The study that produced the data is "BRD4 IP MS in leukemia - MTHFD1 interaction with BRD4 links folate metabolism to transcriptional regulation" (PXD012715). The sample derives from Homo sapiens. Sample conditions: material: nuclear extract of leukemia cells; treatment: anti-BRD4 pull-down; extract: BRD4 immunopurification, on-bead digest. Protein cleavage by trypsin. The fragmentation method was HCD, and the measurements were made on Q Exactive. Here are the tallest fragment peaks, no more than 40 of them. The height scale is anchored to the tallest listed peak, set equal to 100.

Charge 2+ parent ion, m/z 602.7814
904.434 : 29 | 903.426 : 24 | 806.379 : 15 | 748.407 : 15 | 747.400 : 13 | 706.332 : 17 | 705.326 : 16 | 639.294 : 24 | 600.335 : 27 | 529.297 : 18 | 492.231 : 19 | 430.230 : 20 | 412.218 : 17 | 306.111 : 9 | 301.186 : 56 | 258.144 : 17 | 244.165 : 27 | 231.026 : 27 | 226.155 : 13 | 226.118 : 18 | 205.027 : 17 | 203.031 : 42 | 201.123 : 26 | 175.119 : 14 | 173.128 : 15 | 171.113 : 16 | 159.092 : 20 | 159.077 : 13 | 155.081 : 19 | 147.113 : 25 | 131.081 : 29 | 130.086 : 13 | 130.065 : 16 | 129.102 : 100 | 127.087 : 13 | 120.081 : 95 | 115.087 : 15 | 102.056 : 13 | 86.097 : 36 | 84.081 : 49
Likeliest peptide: SAM(ox)FIFSEEK
Est. probability: 0.85
Calculated mass: 1203.5482 Da; Intensity explained: 44%; Backbone bonds with an ion: 5 of 9; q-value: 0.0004; From protein: Nucleolar transcription factor 1 (UBTF, P17480); Protein positions: 412-421; Taxon: Homo sapiens; Measured neutral mass: 1203.548 Da; Specificity: one end was not made by the enzyme
Peak labels: [(84.081, "immonium K-NH3"), (86.097, "immonium L/I"), (102.056, "immonium E"), (120.081, "immonium F"), (129.102, "y1-H2O+"), (130.086, "y1-NH3+"), (131.081, "a2+"), (147.113, "y1+"), (159.077, "b2+"), (258.144, "y2-H2O+"), (306.111, "b3+"), (492.231, "y4+"), (639.294, "y5+")]